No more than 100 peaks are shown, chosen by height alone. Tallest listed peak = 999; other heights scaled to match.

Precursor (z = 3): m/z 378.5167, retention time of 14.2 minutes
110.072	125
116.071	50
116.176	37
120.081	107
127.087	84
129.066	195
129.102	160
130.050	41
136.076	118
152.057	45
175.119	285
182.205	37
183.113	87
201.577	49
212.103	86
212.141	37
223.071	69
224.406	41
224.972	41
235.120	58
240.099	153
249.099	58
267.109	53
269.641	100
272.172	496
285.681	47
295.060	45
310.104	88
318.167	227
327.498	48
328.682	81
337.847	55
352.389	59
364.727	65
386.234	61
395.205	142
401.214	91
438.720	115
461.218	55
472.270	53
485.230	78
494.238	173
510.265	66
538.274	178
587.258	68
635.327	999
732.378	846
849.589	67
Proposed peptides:
1. EQSGPPHEPR, secure
PTMs: none
Monoisotopic mass: 1132.5261 Da
Precursor error: +1.9 ppm
Explained intensity: 66%
Bonds covered: 8 of 9
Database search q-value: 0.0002
Source protein: Double-stranded RNA-specific adenosine deaminase (ADAR, P55265)
Position in protein: 525-534
Measured neutral mass: 1132.528 Da
What each peak is: y1 175.119; y2 272.172; y3 401.214; y4 538.274; y4++ 269.641; y5 635.327; y5++ 318.167; y6 732.378; y7++ 395.205; y8++ 438.720; y9-NH3++ 494.238; b2-H2O 240.099; PH internal 235.120; HE-H2O internal 249.099; HE internal 267.109; PPHE internal 461.218; imm. H 110.072

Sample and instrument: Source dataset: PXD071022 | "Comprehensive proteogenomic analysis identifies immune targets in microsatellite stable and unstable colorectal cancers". Species: Homo sapiens. Sample details: material: primary tumor tissue (colon); clinical group: colorectal adenocarcinoma; extract: HLA class I peptides (W6/32 immunoprecipitation). The peptides went into the measurement without being digested by a protease. Tandem mass spectra were obtained on Orbitrap Ascend.